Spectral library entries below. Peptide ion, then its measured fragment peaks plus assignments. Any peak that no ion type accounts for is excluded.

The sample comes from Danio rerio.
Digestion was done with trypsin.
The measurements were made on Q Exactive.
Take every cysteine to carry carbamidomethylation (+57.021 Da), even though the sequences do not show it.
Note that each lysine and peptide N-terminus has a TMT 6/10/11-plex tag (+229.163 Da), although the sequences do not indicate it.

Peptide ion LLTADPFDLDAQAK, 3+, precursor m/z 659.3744
120.082 14 Imm-F
230.171 57 tag ion
343.256 25 b1
360.157 29 int(DPF)
376.278 43 y1
447.315 32 y2
456.339 13 b2
557.390 15 b3
575.374 14 y3
628.425 29 b4
646.410 15 y4
743.452 100 b5
Estimated probability: 99%

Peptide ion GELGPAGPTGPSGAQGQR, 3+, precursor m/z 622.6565
101.072 2 Imm-Q
155.082 12 int(GP)
158.093 3 y1-NH3
171.113 8 int(LG)
175.119 13 y1
181.097 6 int(PT-H2O)
199.108 2 int(PT)
224.102 2 int(GPS-H2O)
226.119 3 int(GPA)
230.170 15 tag ion
238.119 15 int(GPT-H2O)
242.114 3 int(GPS)
256.129 3 int(GPT)
257.125 2 int(GAQ)
287.191 5 b1
313.150 3 int(GPTG)
343.173 3 y3-NH3
360.200 9 y3
388.239 15 a2
400.704 3 y8^2
416.235 36 b2
441.209 3 int(PSGAQ)
471.233 2 y4-NH3
488.258 8 y4
501.325 12 a3
511.310 2 b3-H2O
529.319 28 b3
558.344 2 a4
559.295 6 y5
568.330 12 b4-H2O
586.340 100 b4
616.317 19 y6
683.390 10 b5
703.349 30 y7
726.435 36 a6
754.429 41 b6
782.392 2 y8-H2O
783.456 8 a7
800.401 48 y8
811.451 39 b7
840.396 2 y9-NH3
857.423 34 y9
958.470 20 y10
1009.549 2 b9
1055.517 6 y11
1066.574 2 b10
1112.549 3 y12
Estimated probability: 99%

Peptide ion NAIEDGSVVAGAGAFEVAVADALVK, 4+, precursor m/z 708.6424
120.081 27 Imm-F
230.171 34 tag ion
257.124 9 int(AGAG)
376.276 93 y1
405.178 10 int(GAFE)
415.250 28 b2
475.345 86 y2
528.337 48 b3
588.432 23 y3
657.376 33 b4
659.466 27 y4
772.406 27 b5
774.492 29 y5
829.421 14 b6
845.528 13 y6
898.447 100 b7-H2O
916.458 75 b7
997.516 25 b8-H2O
1015.527 63 b8
1015.626 11 y8
1114.597 13 b9
Estimated probability: 99%

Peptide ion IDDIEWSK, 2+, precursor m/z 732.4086
159.092 4 Imm-W
230.170 100 tag ion
315.260 17 a1
343.254 20 b1
376.276 26 y1
458.281 17 b2
463.308 28 y2
573.309 62 b3
649.388 20 y3
686.394 6 b4
778.428 4 y4
787.439 4 a5
815.436 26 b5
891.513 14 y5
1121.570 5 y7
Estimated probability: 99%